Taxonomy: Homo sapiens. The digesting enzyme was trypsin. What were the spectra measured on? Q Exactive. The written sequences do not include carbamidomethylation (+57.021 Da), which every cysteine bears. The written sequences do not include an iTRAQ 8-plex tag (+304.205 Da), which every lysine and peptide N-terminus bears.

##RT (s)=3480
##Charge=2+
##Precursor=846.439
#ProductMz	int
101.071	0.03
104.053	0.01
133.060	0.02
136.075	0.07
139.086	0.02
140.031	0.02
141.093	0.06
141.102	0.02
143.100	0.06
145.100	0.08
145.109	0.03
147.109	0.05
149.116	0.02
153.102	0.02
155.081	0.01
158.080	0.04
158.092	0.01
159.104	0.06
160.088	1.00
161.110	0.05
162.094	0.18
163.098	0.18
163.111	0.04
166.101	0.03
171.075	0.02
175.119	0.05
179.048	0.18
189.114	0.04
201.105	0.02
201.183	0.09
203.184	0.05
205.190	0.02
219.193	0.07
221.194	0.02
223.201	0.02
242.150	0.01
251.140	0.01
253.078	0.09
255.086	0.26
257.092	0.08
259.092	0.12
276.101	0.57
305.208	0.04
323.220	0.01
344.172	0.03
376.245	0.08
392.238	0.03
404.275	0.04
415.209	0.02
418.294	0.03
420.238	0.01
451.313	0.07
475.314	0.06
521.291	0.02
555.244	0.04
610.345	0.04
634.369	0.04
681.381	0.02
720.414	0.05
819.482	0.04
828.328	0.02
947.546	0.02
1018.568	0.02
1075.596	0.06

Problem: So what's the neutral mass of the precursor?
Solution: From (m/z − 1.00728) × 2 we get 1690.863 Da.

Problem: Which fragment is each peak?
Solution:
m/z 276.101: y2
m/z 179.048: y1
m/z 376.245: b1
m/z 1075.596: b9
m/z 475.314: b2
m/z 720.414: b5
m/z 305.208: whole tag
m/z 819.482: b6
m/z 101.071: imm(Q)
m/z 947.546: b7
m/z 1018.568: b8
m/z 104.053: imm(M)
m/z 242.150: AGI internal

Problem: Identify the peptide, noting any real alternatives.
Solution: AVSTGVQAGIPMPC [high]

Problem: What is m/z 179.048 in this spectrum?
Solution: Ion y1 is the peak at m/z 179.048: the last residue (C), charge 1+.